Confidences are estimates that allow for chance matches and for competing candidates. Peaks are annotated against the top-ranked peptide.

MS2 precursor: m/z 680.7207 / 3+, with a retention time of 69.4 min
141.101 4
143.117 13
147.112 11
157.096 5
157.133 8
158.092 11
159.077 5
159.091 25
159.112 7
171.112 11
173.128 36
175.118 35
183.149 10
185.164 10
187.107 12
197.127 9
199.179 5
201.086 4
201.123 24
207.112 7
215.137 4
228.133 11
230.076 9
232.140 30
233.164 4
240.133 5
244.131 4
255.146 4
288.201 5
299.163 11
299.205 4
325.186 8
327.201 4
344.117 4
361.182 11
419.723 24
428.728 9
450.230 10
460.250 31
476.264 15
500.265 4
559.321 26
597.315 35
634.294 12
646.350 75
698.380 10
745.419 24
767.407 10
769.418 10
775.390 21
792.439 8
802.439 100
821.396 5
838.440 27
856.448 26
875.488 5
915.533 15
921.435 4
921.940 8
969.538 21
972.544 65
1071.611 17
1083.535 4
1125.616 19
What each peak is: {"y1": 175.118, "y2": 232.140, "y3": 361.182, "y4": 460.250, "y5": 559.321, "y6": 646.350, "y7": 745.419, "y8": 802.439, "y10": 972.544, "y11": 1071.611, "b1": 157.096, "b6": 698.380, "b7": 769.418, "b8": 856.448, "b8^2": 428.728, "b9": 969.538, "b11": 1125.616, "y1-NH3": 158.092, "b3-NH3": 325.186, "b8-H2O": 838.440, "b8-H2O^2": 419.723, "b9-H2O^2": 476.264, "int(GL-CO)": 143.117, "int(AS)": 159.077, "int(VS-CO)": 159.112, "int(GL)": 171.112, "int(SL-CO)": 173.128, "int(VS)": 187.107, "int(EA)": 201.086, "int(SL)": 201.123, "int(NL)": 228.133, "int(VGLG)": 327.201}
ID: [+57.0215]-VKGNLEASLVGLGVSVVEGR (confidence 80%); VKGNLE[+57.0215]ASLVGLGVSVVEGR (confidence 5%)
Localization is not certain.
From protein: FAD/NAD(P)-binding domain-containing protein (PTTT1_LOCUS20566, A0A8J9TKW6)
Residues: 158-177
Neutral mass: 2039.140 Da

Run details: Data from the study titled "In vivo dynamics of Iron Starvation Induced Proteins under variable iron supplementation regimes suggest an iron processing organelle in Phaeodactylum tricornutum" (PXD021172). Material from Phaeodactylum tricornutum was analysed. Sample conditions: material: cells. The proteins underwent trypsin digestion. Acquisition instrument: Q Exactive Plus.